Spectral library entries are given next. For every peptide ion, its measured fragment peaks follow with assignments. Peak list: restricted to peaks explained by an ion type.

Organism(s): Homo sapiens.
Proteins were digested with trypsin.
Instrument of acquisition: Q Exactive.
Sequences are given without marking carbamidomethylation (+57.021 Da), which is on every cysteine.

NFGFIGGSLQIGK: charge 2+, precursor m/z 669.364
120.081 : 62 "imm. F"
129.102 : 17 "y1-H2O"
147.112 : 18 "y1"
201.123 : 17 "SL internal"
204.134 : 26 "y2"
205.097 : 11 "FG internal"
234.124 : 154 "a2"
245.092 : 16 "b2-NH3"
262.119 : 224 "b2"
302.114 : 29 "b3-NH3"
315.167 : 14 "IGGS internal"
317.217 : 46 "y3"
319.140 : 234 "b3"
428.251 : 44 "y4-NH3"
438.214 : 30 "a4"
445.277 : 37 "y4"
466.210 : 37 "b4"
702.412 : 86 "y7"
759.435 : 999 "y8"
1076.609 : 500 "y11"
Assignment confidence: 0.99

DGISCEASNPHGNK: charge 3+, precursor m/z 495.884
129.102 : 47 "y1-H2O"
133.043 : 12 "imm. C(cam)"
145.061 : 17 "a2"
147.113 : 22 "y1"
220.074 : 16 "SC-CO internal"
235.119 : 16 "PH internal"
248.071 : 118 "SC internal"
258.145 : 74 "a3"
261.156 : 22 "y2"
262.086 : 59 "CE-CO internal"
290.081 : 73 "CE internal"
318.177 : 132 "y3"
361.120 : 33 "CEA internal"
377.112 : 61 "SCE internal"
455.236 : 113 "y4"
468.221 : 66 "y9-H2O++"
477.224 : 153 "y9++"
552.290 : 558 "y5"
557.242 : 46 "y10++"
600.756 : 69 "y11++"
666.334 : 216 "y6"
753.362 : 875 "y7"
824.403 : 999 "y8"
935.437 : 295 "y9-H2O"
953.441 : 696 "y9"
Assignment confidence: 0.99